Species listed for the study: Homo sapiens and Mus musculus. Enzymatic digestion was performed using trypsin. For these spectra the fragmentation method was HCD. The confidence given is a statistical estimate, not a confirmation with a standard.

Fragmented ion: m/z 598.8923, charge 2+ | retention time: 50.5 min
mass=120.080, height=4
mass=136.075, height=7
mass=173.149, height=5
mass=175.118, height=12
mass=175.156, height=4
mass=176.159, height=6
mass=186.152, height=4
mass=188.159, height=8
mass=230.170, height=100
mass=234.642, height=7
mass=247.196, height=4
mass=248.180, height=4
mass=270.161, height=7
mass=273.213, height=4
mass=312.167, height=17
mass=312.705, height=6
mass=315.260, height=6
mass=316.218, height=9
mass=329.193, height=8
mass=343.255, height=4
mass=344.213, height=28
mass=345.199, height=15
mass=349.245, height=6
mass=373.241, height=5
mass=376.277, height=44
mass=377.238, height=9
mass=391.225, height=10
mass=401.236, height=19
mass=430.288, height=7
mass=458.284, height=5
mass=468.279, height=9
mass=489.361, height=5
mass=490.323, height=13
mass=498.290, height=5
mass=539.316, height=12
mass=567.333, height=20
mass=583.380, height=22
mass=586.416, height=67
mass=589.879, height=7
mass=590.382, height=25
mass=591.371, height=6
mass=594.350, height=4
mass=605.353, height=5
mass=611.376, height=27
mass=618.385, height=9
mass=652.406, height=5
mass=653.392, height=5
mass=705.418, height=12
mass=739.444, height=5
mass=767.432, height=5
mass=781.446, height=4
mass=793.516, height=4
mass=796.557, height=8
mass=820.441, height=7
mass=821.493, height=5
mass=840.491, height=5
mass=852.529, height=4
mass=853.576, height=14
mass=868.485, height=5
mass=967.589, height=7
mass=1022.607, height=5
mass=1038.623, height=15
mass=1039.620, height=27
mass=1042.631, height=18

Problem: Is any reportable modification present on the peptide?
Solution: Yep: a TMT 6/10/11-plex tag on the N-terminus and a TMT 6/10/11-plex tag on K7.

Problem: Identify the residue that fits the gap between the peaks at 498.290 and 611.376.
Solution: The gap is 113.086, which matches leucine or isoleucine (L/I), residue mass 113.084.

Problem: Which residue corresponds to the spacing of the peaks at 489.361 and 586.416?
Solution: A difference of 97.055 is observed; it matches proline (P), residue mass 97.053.

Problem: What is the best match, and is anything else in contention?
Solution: [TMT6plex]-NGPLPLK[TMT6plex] - 0.99

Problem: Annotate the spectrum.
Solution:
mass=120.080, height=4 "unknown"
mass=136.075, height=7 "unknown"
mass=173.149, height=5 "unknown"
mass=175.118, height=12 "unknown"
mass=175.156, height=4 "unknown"
mass=176.159, height=6 "unknown"
mass=186.152, height=4 "unknown"
mass=188.159, height=8 "unknown"
mass=230.170, height=100 "tag ion"
mass=234.642, height=7 "unknown"
mass=247.196, height=4 "unknown"
mass=248.180, height=4 "unknown"
mass=270.161, height=7 "unknown"
mass=273.213, height=4 "unknown"
mass=312.167, height=17 "unknown"
mass=312.705, height=6 "unknown"
mass=315.260, height=6 "unknown"
mass=316.218, height=9 "a1"
mass=329.193, height=8 "unknown"
mass=343.255, height=4 "unknown"
mass=344.213, height=28 "b1"
mass=345.199, height=15 "unknown"
mass=349.245, height=6 "unknown"
mass=373.241, height=5 "a2"
mass=376.277, height=44 "y1"
mass=377.238, height=9 "unknown"
mass=391.225, height=10 "unknown"
mass=401.236, height=19 "b2"
mass=430.288, height=7 "unknown"
mass=458.284, height=5 "unknown"
mass=468.279, height=9 "unknown"
mass=489.361, height=5 "y2"
mass=490.323, height=13 "unknown"
mass=498.290, height=5 "b3"
mass=539.316, height=12 "unknown"
mass=567.333, height=20 "unknown"
mass=583.380, height=22 "a4"
mass=586.416, height=67 "y3"
mass=589.879, height=7 "unknown"
mass=590.382, height=25 "precursor-NH3++"
mass=591.371, height=6 "unknown"
mass=594.350, height=4 "b4-NH3"
mass=605.353, height=5 "unknown"
mass=611.376, height=27 "b4"
mass=618.385, height=9 "unknown"
mass=652.406, height=5 "unknown"
mass=653.392, height=5 "unknown"
mass=705.418, height=12 "unknown"
mass=739.444, height=5 "unknown"
mass=767.432, height=5 "unknown"
mass=781.446, height=4 "unknown"
mass=793.516, height=4 "unknown"
mass=796.557, height=8 "y5"
mass=820.441, height=7 "unknown"
mass=821.493, height=5 "unknown"
mass=840.491, height=5 "unknown"
mass=852.529, height=4 "unknown"
mass=853.576, height=14 "y6"
mass=868.485, height=5 "unknown"
mass=967.589, height=7 "unknown"
mass=1022.607, height=5 "unknown"
mass=1038.623, height=15 "unknown"
mass=1039.620, height=27 "unknown"
mass=1042.631, height=18 "unknown"